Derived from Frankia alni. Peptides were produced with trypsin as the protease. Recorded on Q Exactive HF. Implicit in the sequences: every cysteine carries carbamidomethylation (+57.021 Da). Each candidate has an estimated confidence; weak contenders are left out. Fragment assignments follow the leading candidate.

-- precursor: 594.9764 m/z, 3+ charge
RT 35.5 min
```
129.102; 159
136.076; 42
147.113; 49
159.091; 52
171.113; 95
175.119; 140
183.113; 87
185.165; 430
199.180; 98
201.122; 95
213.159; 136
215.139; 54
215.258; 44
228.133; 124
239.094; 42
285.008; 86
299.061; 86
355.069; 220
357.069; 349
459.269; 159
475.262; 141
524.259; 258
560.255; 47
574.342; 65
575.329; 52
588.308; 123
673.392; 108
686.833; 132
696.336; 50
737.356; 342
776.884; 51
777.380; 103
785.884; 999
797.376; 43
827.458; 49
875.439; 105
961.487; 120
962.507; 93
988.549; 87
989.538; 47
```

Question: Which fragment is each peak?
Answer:
| m/z | ion |
|---|---|
| 159.091 | imm(W) |
| 175.119 | y1 |
| 185.165 | a2 |
| 213.159 | b2 |
| 228.133 | int(VQ) |
| 459.269 | y4 |
| 524.259 | y13^3 |
| 588.308 | y5 |
| 686.833 | y11^2 |
| 737.356 | y12^2 |
| 776.884 | y13-H2O^2 |
| 777.380 | y13-NH3^2 |
| 785.884 | y13^2 |
| 875.439 | y7 |

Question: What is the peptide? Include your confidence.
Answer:
1. VLPTERPDTWEVQGR (near certain, 99%)